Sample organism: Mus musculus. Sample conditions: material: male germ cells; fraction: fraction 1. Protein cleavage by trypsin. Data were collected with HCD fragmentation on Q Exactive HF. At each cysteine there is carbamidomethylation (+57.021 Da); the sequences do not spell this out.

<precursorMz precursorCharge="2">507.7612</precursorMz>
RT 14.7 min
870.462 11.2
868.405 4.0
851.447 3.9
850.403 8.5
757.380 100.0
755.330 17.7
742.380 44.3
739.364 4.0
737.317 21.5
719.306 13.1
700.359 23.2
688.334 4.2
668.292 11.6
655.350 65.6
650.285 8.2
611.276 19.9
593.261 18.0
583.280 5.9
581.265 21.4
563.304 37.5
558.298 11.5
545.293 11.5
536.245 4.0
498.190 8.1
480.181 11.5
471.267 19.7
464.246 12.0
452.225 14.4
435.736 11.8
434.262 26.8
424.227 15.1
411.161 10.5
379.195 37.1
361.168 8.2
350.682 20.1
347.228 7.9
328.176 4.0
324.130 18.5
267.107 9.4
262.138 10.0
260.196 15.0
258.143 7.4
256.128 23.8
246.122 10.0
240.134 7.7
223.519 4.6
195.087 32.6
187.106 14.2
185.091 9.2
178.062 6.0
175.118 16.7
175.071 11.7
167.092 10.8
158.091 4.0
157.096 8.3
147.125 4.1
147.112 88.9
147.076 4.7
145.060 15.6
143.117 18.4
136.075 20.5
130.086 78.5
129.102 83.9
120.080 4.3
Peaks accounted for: 147.112: y1; 260.196: y2; 347.228: y3; 434.262: y4; 563.304: y5; 700.359: y6; 350.682: y6^2; 757.380: y7; 379.195: y7^2; 870.462: y8; 435.736: y8^2; 464.246: y9^2; 145.060: b2; 258.143: b3; 452.225: b5; 581.265: b6; 668.292: b7; 755.330: b8; 868.405: b9; 129.102: y1-18; 130.086: y1-17; 545.293: y5-18; 739.364: y7-18; 240.134: b3-18; 650.285: b7-18; 737.317: b8-18; 850.403: b9-18; 424.227: a5; 147.076: internal SS-28; 167.092: internal GH-28; 175.071: internal SS; 195.087: internal GH; 267.107: internal HE; 324.130: internal GHE; 411.161: internal GHES
Best hit: SGIGHESSLK (confidence 0.99)
Bond coverage: 9 of 9
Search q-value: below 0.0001
Protein match: G patch domain-containing protein 11 (Gpatch11, Q3UFS4)
Protein positions: 108-117
Observed mass: 1013.508 Da
Stretches of unproven order: none